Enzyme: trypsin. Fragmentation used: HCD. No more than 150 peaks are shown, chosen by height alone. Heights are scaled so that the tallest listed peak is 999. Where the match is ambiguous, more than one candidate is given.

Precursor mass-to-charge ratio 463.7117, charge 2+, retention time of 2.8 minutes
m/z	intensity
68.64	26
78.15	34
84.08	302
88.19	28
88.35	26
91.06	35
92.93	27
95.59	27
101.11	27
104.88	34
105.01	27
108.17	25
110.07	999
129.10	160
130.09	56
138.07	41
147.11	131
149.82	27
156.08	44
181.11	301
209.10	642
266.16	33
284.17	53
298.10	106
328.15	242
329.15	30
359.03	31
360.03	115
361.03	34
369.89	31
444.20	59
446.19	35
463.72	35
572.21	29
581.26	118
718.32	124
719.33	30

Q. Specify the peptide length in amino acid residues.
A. Length: 7 residues.

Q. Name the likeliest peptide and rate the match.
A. HAHHC[Carbamidomethyl]HK
Confidence in the match: high, 99%

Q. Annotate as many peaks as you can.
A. 84.08: imm. K-NH3; 101.11: imm. K; 110.07: imm. H; 129.10: y1-H2O; 130.09: y1-NH3; 147.11: y1; 181.11: a2; 209.10: b2; 266.16: y2-H2O; 284.17: y2; 298.10: internal-HC[Carbamidomethyl]; 328.15: b3-H2O; 329.15: b3-H2O 13C; 444.20: y3; 572.21: internal-HHC[Carbamidomethyl]H; 581.26: y4; 718.32: y5; 719.33: y5 13C